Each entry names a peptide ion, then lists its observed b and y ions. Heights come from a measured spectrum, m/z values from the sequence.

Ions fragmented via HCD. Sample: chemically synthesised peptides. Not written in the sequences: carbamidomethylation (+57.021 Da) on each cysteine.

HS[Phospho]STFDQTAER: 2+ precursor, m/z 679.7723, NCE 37
175.1190 54 y1 | 304.1616 6 y2 | 305.0645 31 b2 | 375.1987 11 y3 | 476.2463 15 y4
604.3049 100 y5 | 719.3318 32 y6 | 755.2396 6 b6 | 866.4003 30 y7 | 967.4479 34 y8
1054.4800 75 y9 | 1221.4784 7 y10

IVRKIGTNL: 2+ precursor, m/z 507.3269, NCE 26
132.1019 1 y1 | 213.1598 6 b2 | 246.1448 10 y2 | 347.1925 2 y3 | 369.2609 4 b3
384.7581 5 b7++ | 401.2507 2 y7++ | 404.2140 3 y4 | 441.7796 17 b8++ | 450.7849 100 y8++
497.3558 5 b4 | 517.2980 2 y5 | 610.4399 14 b5 | 645.3930 2 y6 | 667.4614 4 b6
768.5090 8 b7 | 801.4941 6 y7 | 882.5519 3 b8 | 900.5625 3 y8

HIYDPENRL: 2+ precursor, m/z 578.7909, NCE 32
251.1503 34 b2 | 402.2459 10 y3 | 414.2136 2 b3 | 529.2405 9 b4 | 628.3413 100 y5
743.3682 5 y6 | 755.3359 1 b6 | 906.4316 48 y7 | 1019.5156 15 y8

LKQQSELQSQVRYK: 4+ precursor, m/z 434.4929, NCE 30
147.1128 43 y1 | 242.1863 20 b2 | 283.1765 5 y4++ | 293.1714 8 b5++ | 310.1761 14 y2
347.2057 8 y5++ | 357.6927 5 b6++ | 370.2449 15 b3 | 390.7218 62 y6++ | 413.2227 6 y10+++
454.7511 62 y7++ | 466.2773 38 y3 | 498.3035 8 b4 | 511.2931 86 y8++ | 530.2863 12 b13+++
541.2934 55 y13+++ | 565.3456 49 y4 | 575.8144 25 y9++ | 585.3355 9 b5 | 619.3304 26 y10++
683.3597 9 y11++ | 693.4042 29 y5 | 714.3781 29 b6 | 747.3890 12 y12++ | 780.4363 100 y6
908.4948 18 y7 | 1021.5789 5 y8

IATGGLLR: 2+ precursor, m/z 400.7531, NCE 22
175.1190 2 y1 | 185.1284 42 b2 | 286.1761 4 b3 | 288.2030 2 y2 | 308.6925 14 y6++
458.3085 7 y4 | 515.3300 22 y5 | 616.3777 100 y6 | 687.4148 33 y7